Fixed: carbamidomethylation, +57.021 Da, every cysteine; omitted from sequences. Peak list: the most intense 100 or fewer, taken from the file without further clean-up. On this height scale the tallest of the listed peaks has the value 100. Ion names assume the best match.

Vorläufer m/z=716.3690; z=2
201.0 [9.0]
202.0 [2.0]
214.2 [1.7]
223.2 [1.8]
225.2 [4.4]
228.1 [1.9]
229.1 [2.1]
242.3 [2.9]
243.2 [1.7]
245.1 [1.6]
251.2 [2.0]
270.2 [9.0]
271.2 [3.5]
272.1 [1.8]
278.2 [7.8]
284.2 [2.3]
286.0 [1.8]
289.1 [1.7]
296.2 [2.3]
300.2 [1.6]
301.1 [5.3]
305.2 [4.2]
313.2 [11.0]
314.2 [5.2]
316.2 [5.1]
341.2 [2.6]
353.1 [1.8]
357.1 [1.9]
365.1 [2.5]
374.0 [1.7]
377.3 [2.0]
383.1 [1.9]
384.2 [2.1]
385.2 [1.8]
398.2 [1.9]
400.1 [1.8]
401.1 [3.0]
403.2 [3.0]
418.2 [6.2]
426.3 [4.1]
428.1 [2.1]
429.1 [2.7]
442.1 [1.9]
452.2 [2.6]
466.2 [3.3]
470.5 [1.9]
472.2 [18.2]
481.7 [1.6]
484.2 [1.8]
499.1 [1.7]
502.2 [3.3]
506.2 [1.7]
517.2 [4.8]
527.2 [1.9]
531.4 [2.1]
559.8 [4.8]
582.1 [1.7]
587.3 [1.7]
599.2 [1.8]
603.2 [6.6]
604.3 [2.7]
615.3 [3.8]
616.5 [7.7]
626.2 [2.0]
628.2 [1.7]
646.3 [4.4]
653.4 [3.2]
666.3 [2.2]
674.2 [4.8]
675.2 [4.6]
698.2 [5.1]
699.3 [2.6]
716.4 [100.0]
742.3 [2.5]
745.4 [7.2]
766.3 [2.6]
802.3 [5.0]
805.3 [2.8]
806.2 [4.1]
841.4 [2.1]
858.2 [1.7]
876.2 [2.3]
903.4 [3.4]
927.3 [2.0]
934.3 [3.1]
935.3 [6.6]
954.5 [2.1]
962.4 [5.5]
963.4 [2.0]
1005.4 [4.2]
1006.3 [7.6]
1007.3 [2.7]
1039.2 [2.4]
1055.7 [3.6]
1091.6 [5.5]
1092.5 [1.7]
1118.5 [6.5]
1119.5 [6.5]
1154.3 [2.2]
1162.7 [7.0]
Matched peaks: 278.2 -> y2, 377.3 -> y3, 506.2 -> y4, 653.4 -> y5, 766.3 -> y6, 903.4 -> y7, 1118.5 -> y10, 616.5 -> y11^2, 201.0 -> b2, 666.3 -> b7, 296.2 -> b3-H2O, 353.1 -> b4-H2O, 286.0 -> a3
Ranking: {"AEIGSAHLFEVMK": "high, 99%"}
Modifications: none
Formula: C64H102N16O19S
Mass error: +0.5 ppm
Explained intensity: 12%
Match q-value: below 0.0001
Protein match: Uncharacterized protein YgxA (ygxA, Q04385)
Residues: 219-231
Precursor neutral mass: 1430.723 Da
Order not fixed by the main ion series: A1-E2, G4-A6, M12-K13

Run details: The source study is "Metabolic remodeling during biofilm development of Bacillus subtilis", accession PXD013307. Biological source: Bacillus subtilis subsp. subtilis NCIB 3610 = ATCC 6051 = DSM 10. Recorded for this sample: strain: NCIB 3610; material: pellicle biofilm cells; time: 28 h. Proteolysis was carried out with trypsin. The method of fragmentation was HCD. The fragment scans are low resolution (about ±0.5 m/z).